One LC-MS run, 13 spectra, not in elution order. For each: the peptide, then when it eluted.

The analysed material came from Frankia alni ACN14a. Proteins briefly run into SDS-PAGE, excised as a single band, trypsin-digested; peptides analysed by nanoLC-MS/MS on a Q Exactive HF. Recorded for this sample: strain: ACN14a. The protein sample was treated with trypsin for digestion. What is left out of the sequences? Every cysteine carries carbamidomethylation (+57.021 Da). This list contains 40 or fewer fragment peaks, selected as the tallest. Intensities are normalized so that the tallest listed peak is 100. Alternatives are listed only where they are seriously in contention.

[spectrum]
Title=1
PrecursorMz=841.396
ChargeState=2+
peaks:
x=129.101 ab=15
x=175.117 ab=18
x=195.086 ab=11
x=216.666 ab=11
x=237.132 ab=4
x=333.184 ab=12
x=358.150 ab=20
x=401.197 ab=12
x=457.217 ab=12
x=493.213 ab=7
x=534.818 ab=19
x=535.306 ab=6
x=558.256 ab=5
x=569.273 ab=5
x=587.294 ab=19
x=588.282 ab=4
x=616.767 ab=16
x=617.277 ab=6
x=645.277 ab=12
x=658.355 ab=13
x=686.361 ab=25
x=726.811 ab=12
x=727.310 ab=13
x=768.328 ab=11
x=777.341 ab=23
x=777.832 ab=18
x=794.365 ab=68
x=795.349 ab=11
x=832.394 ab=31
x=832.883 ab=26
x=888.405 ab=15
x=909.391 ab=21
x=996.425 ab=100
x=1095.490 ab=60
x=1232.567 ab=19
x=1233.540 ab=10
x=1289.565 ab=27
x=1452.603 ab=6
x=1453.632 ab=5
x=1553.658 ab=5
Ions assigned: 175.117 y1 +R, 333.184 y3 +SA, 493.213 y4 +C, 794.365 y7 +GMI, 909.391 y8 +D, 996.425 y9 +S, 1095.490 y10 +V, 1232.567 y11 +H, 616.767 y11++, 1289.565 y12 +G, 645.277 y12++, 1452.603 y13 +Y, 726.811 y13++, 1553.658 y14 +T, 777.341 y14++, 587.294 b5, 686.361 b6 +V, 888.405 b8 +SD, 588.282 y5-H2O, 768.328 y14-H2O++, 569.273 b5-H2O, 832.394 parent-H2O++, 832.883 parent-NH3++, 195.086 int. GH, 237.132 int. HV, 358.150 int. YGH, 457.217 int. YGHV, 727.310 y13++ iso1
Proposed peptide: KTYGHVSDGMICSAR 0.99
Retention time: 20.4 min

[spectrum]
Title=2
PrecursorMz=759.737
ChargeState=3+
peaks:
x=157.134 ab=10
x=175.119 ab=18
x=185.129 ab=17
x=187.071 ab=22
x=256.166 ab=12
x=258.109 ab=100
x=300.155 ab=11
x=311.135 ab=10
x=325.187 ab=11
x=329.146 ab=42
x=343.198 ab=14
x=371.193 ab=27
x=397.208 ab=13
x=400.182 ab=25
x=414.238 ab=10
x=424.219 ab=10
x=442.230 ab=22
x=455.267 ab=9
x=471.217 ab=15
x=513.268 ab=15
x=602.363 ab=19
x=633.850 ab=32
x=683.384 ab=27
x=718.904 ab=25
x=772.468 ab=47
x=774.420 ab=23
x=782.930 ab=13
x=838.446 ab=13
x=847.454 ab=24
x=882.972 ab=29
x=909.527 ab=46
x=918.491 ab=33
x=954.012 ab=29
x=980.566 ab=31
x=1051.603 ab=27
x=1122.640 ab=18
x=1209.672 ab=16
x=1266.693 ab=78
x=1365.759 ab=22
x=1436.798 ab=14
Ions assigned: 175.119 y1 +R, 602.363 y6, 772.468 y8 +GL, 909.527 y9 +H, 455.267 y9++, 980.566 y10 +A, 1051.603 y11 +A, 1122.640 y12 +A, 1209.672 y13 +S, 1266.693 y14 +G, 633.850 y14++, 1365.759 y15 +V, 683.384 y15++, 1436.798 y16 +A, 718.904 y16++, 782.930 y17++ +Q, 847.454 y18++ +E, 882.972 y19++ +A, 918.491 y20++ +A, 954.012 y21++ +A, 187.071 b2 +AD, 258.109 b3 +A, 371.193 b4 +L, 442.230 b5 +A, 513.268 b6 +A, 774.420 y17-NH3++, 838.446 y18-H2O++, 424.219 b5-H2O, 343.198 a4, 414.238 a5, 157.134 int. AL-CO, 185.129 int. AL, 256.166 int. ALA, 300.155 int. DAL, 311.135 int. AEQ-H2O, 329.146 int. AEQ, 400.182 int. AAEQ
Proposed peptide: ADALAAAEQAVGSAAAHGLGATVVR 0.99
Retention time: 55.7 min

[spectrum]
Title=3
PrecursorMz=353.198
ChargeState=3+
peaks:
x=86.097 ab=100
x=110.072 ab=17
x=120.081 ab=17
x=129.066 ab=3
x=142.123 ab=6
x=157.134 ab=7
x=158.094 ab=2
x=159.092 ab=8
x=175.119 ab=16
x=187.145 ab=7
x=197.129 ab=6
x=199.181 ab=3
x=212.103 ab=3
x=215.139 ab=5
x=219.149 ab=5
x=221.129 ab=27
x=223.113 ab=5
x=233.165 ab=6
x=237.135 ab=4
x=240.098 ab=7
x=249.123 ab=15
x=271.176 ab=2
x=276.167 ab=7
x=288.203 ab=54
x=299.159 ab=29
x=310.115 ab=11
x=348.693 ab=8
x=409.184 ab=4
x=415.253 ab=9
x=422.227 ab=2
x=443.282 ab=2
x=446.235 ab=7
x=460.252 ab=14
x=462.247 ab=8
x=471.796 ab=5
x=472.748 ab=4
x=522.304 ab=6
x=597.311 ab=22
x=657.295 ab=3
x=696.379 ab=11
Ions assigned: 175.119 y1 +R, 288.203 y2 +I, 460.252 y4 +GD, 597.311 y5 +H, 299.159 y5++, 696.379 y6 +V, 348.693 y6++, 422.227 y7++ +F, 472.748 y8++ +T, 215.139 b2 +IT, 158.094 y1-NH3, 271.176 y2-NH3, 197.129 b2-H2O, 187.145 a2, 221.129 int. TF-CO, 237.135 int. VH, 249.123 int. TF, 310.115 int. HGD, 409.184 int. VHGD, 86.097 imm(L/I), 110.072 imm(H), 120.081 imm(F)
Proposed peptide: ITFVHGDIR 0.99
Retention time: 29.7 min

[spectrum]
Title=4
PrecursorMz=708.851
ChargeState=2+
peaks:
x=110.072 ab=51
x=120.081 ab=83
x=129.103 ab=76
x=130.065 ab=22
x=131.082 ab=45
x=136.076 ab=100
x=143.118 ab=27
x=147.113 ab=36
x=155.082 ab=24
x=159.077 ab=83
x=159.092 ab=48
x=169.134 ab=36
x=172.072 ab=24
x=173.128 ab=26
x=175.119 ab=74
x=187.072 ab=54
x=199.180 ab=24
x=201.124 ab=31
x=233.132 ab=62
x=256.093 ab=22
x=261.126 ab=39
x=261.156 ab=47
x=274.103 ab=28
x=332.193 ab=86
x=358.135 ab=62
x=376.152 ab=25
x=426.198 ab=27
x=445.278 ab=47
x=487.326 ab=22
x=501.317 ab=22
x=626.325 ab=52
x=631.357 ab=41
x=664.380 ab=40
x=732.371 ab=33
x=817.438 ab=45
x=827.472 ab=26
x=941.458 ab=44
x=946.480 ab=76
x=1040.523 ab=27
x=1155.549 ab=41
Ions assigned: 147.113 y1 +K, 261.156 y3 +GG, 332.193 y4 +A, 445.278 y5 +I, 631.357 y6 +W, 817.438 y7 +W, 946.480 y8 +E, 187.072 b2 +DA, 358.135 b4 +NG, 129.103 y1-H2O, 159.077 a2, 159.092 imm(W)
Proposed peptide: DANGIEWWIAGGK 0.99
Retention time: 57.6 min

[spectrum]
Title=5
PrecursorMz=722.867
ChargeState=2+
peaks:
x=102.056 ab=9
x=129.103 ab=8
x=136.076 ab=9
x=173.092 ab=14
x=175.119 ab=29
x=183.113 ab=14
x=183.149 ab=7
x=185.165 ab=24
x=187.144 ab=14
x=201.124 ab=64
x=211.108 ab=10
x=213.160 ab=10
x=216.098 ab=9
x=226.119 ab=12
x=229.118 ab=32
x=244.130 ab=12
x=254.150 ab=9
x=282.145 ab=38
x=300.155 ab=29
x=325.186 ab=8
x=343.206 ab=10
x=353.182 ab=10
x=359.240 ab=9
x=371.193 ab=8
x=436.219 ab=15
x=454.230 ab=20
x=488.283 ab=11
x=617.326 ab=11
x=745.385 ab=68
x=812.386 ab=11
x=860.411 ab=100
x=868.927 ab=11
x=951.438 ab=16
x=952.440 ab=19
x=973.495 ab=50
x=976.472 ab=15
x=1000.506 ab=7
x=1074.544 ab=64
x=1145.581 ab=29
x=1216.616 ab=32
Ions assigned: 175.119 y1 +R, 359.240 y3 +AL, 488.283 y4 +E, 617.326 y5 +E, 745.385 y7 +GA, 860.411 y8 +D, 973.495 y9 +I, 1074.544 y10 +T, 1145.581 y11 +A, 1216.616 y12 +A, 229.118 b2 +EV, 300.155 b3 +A, 371.193 b4 +A, 211.108 b2-H2O, 282.145 b3-H2O, 353.182 b4-H2O, 454.230 b5-H2O, 102.056 a1, 201.124 a2, 173.092 int. AT, 226.119 int. AAT-H2O, 244.130 int. AAT
Proposed peptide: EVAATIDGAEEALR 0.99
Retention time: 44.1 min

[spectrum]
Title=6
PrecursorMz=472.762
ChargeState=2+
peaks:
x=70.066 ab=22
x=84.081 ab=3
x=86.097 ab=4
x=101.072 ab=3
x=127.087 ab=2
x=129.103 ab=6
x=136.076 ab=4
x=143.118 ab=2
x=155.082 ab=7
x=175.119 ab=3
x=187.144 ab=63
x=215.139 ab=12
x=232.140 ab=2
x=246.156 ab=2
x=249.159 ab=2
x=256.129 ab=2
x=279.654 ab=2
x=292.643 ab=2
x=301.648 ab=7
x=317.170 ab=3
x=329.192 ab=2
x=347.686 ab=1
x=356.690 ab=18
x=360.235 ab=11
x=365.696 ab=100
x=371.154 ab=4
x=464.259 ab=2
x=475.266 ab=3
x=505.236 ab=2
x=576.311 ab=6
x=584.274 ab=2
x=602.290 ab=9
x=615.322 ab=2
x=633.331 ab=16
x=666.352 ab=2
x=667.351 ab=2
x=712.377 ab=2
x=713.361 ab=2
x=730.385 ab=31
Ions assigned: 360.235 y3 +GRK, 475.266 y4 +D, 576.311 y5 +T, 633.331 y6 +G, 317.170 y6++, 730.385 y7 +P, 365.696 y7++, 215.139 b2 +TL, 129.103 y1-H2O, 279.654 y5-H2O++, 615.322 y6-H2O, 712.377 y7-H2O, 713.361 y7-NH3, 356.690 y7-H2O++, 187.144 a2, 127.087 int. PG-CO, 155.082 int. PG, 256.129 int. PGT, 371.154 int. PGTD, 70.066 imm(P), 84.081 imm(K-NH3), 86.097 imm(L/I)
Proposed peptide: TLPGTDGRK 0.99
Retention time: 10.5 min

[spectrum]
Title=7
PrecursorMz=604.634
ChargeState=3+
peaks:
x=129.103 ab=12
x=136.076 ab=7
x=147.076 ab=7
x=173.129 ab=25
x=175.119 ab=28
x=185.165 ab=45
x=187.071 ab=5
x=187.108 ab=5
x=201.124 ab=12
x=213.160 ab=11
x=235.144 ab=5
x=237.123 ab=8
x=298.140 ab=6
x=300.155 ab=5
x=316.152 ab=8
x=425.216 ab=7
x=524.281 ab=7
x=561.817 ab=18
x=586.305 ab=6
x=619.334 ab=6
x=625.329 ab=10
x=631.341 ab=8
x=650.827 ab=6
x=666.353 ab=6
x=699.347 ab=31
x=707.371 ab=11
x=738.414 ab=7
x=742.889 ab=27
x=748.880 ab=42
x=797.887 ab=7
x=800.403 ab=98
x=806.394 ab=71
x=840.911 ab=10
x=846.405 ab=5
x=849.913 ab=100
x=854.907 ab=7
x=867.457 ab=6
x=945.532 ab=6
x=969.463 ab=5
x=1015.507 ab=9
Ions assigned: 175.119 y1 +R, 425.216 y3 +YS, 524.281 y4 +V, 625.329 y5 +T, 738.414 y6 +L, 867.457 y7 +E, 561.817 y9++ +RV, 619.334 y10++ +D, 699.347 y11++ +C, 748.880 y12++ +V, 806.394 y13++ +D, 849.913 y14++ +S, 201.124 b2 +LS, 316.152 b3 +D, 797.887 y13-NH3++, 840.911 y14-H2O++, 298.140 b3-H2O, 173.129 a2, 136.076 imm(Y)
Proposed peptide: LSDVCDRVELTVYSR 0.99
Retention time: 41.1 min

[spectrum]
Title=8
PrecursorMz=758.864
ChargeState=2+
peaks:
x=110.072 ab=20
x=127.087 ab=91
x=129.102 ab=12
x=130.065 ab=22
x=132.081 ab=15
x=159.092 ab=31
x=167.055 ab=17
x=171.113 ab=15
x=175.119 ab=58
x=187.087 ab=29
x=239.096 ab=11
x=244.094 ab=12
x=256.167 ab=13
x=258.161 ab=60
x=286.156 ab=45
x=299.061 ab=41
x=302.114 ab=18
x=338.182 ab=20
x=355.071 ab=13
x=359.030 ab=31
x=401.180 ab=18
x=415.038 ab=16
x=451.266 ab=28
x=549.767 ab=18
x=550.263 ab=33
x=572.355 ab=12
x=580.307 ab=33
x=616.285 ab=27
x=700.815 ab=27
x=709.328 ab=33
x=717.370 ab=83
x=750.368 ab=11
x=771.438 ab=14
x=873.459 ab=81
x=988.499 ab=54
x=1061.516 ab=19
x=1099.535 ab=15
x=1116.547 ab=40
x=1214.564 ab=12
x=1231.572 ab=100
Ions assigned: 175.119 y1 +R, 338.182 y2 +Y, 451.266 y3 +I, 580.307 y4 +E, 717.370 y5 +H, 873.459 y7 +GV, 988.499 y8 +D, 1116.547 y9 +Q, 1231.572 y10 +D, 616.285 y10++, 709.328 y11++ +W, 286.156 b2 +VW, 401.180 b3 +D, 549.767 y9-H2O++, 550.263 y9-NH3++, 700.815 y11-NH3++, 258.161 a2, 244.094 int. DQ, 302.114 int. WD, 110.072 imm(H), 159.092 imm(W)
Proposed peptide: VWDQDGVHEIYR 0.99
Retention time: 34.7 min

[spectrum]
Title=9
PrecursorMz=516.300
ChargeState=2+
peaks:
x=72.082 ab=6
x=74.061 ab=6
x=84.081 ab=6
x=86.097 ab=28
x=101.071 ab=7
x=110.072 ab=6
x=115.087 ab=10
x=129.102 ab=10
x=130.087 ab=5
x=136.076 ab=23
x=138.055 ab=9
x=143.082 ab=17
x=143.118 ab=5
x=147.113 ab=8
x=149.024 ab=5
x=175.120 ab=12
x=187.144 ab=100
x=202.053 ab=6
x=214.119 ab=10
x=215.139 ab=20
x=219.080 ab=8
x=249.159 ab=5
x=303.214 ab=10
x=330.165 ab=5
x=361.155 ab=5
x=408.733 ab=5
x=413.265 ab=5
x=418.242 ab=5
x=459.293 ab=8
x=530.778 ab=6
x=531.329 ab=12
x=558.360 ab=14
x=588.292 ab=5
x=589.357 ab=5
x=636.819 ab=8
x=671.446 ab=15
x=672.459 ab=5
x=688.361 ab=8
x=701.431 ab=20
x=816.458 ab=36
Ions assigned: 147.113 y1 +K, 459.293 y4 +LQA, 558.360 y5 +V, 671.446 y6 +I, 143.082 b2 +AA, 214.119 b3 +A, 361.155 b4 +M(ox), 129.102 y1-H2O, 130.087 y1-NH3, 115.087 a2, 72.082 imm(V), 84.081 imm(K-NH3), 86.097 imm(L/I), 101.071 imm(Q)
Proposed peptide: AAAM(ox)IVLQAK 0.95
Another precursor seems to contribute: TLDGLIDRK, charge 2, m/z 515.80; its peaks: 215.139 b2, 303.214 y2, 330.165 b3, 418.242 y3, 531.329 y4, 701.431 y6, 816.458 y7
Retention time: 30.4 min

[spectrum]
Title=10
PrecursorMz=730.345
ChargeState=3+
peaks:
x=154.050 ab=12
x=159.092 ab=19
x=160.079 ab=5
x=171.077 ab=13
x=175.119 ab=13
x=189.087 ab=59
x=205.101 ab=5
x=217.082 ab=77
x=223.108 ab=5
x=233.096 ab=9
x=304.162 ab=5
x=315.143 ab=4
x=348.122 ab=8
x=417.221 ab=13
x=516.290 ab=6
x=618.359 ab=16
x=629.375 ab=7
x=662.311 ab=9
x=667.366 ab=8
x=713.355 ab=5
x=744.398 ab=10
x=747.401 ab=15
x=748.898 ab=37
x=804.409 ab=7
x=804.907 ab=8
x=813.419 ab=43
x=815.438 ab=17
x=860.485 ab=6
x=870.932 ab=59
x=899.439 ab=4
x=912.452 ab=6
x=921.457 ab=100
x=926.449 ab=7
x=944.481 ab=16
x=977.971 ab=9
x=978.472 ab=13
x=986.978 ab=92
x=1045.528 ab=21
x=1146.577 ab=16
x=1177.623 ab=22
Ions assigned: 175.119 y1 +R, 618.359 y5, 747.401 y6 +E, 860.485 y7 +I, 1177.623 y10 +PGY, 667.366 y11++ +R, 748.898 y12++ +Y, 813.419 y13++ +E, 870.932 y14++ +D, 921.457 y15++ +T, 986.978 y16++ +M, 217.082 b2 +SE, 348.122 b3 +M, 804.409 y13-H2O++, 804.907 y13-NH3++, 912.452 y15-H2O++, 977.971 y16-H2O++, 978.472 y16-NH3++, 189.087 a2, 205.101 int. MT-CO, 233.096 int. MT
Proposed peptide: SEMTDEYRPGYIETQLTR 0.99
Retention time: 43.0 min

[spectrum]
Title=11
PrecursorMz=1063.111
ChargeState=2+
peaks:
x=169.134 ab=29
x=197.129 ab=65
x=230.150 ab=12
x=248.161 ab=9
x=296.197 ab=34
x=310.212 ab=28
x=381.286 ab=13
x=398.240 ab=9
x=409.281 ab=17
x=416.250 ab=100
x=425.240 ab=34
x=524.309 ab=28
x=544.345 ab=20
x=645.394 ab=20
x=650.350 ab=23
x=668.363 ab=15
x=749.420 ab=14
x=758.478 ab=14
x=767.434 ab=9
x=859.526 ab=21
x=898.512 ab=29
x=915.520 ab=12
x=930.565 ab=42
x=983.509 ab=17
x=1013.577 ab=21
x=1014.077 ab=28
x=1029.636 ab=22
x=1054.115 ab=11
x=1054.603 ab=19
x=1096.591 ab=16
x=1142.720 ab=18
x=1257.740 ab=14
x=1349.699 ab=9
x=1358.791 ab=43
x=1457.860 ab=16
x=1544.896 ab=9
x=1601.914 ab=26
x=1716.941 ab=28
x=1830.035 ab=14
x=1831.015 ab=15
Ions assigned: 248.161 y2 +TK, 416.250 y4 +PA, 544.345 y5 +K, 645.394 y6 +T, 758.478 y7 +L, 859.526 y8 +T, 930.565 y9 +A, 1029.636 y10 +V, 1142.720 y11 +L, 1257.740 y12 +D, 1358.791 y13 +T, 1457.860 y14 +V, 1544.896 y15 +S, 1601.914 y16 +G, 1716.941 y17 +D, 1830.035 y18 +L, 915.520 y18++, 1013.577 y20++ +PV, 197.129 b2 +VP, 296.197 b3 +V, 409.281 b4 +L, 524.309 b5 +D, 668.363 b7 +GS, 767.434 b8 +V, 983.509 b10 +TD, 1096.591 b11 +L, 230.150 y2-H2O, 398.240 y4-H2O, 650.350 b7-H2O, 749.420 b8-H2O, 169.134 a2, 381.286 a4, 1054.115 parent-H2O++, 1054.603 parent-NH3++, 310.212 int. PVL, 425.240 int. PVLD, 1014.077 y20++ iso1
Proposed peptide: VPVLDGSVTDLVATLTKPATK 0.99
Retention time: 58.0 min

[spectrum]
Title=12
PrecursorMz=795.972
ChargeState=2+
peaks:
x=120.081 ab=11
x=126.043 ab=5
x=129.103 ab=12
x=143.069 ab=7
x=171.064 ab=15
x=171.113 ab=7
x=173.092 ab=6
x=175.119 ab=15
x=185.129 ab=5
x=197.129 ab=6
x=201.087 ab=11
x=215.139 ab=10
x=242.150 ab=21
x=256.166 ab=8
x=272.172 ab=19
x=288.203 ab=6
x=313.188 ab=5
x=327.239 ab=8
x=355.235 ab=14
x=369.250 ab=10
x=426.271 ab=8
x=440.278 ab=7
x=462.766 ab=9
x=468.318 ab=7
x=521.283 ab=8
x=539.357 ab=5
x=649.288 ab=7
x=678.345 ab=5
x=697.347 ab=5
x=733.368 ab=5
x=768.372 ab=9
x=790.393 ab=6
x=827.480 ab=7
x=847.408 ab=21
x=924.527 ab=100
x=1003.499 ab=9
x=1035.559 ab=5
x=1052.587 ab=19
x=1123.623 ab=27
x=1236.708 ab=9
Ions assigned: 175.119 y1 +R, 827.480 y8, 924.527 y9 +P, 462.766 y9++, 1052.587 y10 +Q, 1123.623 y11 +A, 1236.708 y12 +L, 171.113 b2 +VA, 242.150 b3 +A, 355.235 b4 +L, 468.318 b5 +L, 539.357 b6 +A, 1035.559 y10-NH3, 327.239 a4, 173.092 int. AT, 185.129 int. AL, 256.166 int. AAL, 313.188 int. LAQ, 369.250 int. AALL, 426.271 int. LLAQ
Proposed peptide: VAALLAQPPQALAATR 0.99
Retention time: 48.5 min

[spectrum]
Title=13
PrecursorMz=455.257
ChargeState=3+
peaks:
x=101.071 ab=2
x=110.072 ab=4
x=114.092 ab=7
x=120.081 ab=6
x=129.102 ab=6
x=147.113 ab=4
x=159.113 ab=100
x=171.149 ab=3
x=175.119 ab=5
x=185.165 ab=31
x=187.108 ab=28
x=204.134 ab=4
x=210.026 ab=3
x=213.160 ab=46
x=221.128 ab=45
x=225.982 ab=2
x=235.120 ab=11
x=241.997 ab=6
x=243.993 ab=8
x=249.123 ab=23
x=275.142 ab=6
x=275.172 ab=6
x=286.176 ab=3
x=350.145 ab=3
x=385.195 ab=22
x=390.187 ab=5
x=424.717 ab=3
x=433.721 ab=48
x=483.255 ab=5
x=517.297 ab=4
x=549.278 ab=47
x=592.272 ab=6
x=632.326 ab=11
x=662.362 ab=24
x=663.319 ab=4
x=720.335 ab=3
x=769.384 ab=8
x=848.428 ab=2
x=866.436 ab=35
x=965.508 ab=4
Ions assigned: 147.113 y1 +K, 204.134 y2 +G, 275.172 y3 +A, 517.297 y5 +LE, 632.326 y6 +D, 769.384 y7 +H, 385.195 y7++, 866.436 y8 +P, 433.721 y8++, 965.508 y9 +V, 483.255 y9++, 187.108 b2 +SV, 286.176 b3 +V, 129.102 y1-H2O, 848.428 y8-H2O, 424.717 y8-H2O++, 159.113 a2, 185.165 int. VL-CO, 213.160 int. VL, 235.120 int. PH, 350.145 int. PHD, 592.272 int. PHDLE, 110.072 imm(H)
Proposed peptide: SVVLVPHDLEAGK 0.99
Retention time: 37.2 min